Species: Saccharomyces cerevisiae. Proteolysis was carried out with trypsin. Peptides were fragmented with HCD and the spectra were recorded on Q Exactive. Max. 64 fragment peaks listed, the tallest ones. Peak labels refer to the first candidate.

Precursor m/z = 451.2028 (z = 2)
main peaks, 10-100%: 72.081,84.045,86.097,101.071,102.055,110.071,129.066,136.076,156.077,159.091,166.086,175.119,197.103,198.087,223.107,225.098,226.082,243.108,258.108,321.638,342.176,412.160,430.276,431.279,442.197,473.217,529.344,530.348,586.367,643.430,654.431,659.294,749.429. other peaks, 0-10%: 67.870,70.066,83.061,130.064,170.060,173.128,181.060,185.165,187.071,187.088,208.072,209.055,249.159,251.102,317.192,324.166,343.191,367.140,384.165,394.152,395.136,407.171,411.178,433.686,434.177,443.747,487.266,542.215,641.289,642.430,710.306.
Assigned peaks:
* 156.077 = y1 +H
* 342.176 = y3 +VS
* 473.217 = y4 +M
* 243.108 = b2 +QN
* 659.294 = b5 +WMV
* 324.166 = y3-H2O
* 225.098 = b2-H2O
* 226.082 = b2-NH3
* 411.178 = b3-H2O
* 412.160 = b3-NH3
* 542.215 = b4-H2O
* 641.289 = b5-H2O
* 101.071 = a1
* 442.197 = precursor-H2O^2+
* 72.081 = immonium V
* 84.045 = immonium Q-NH3
* 110.071 = immonium H
* 159.091 = immonium W
First choice: QNWMVSH (near certain)
PTMs: none
Monoisotopic mass: 900.3912 Da
Precursor error: -0.2 ppm
Share of listed intensity explained: 54%
Backbone bonds with an ion: 5 of 6
From protein: N-terminal acetyltransferase B complex subunit MDM20 (MDM20, Q12387)
Position in protein: 698-704
Species: Saccharomyces cerevisiae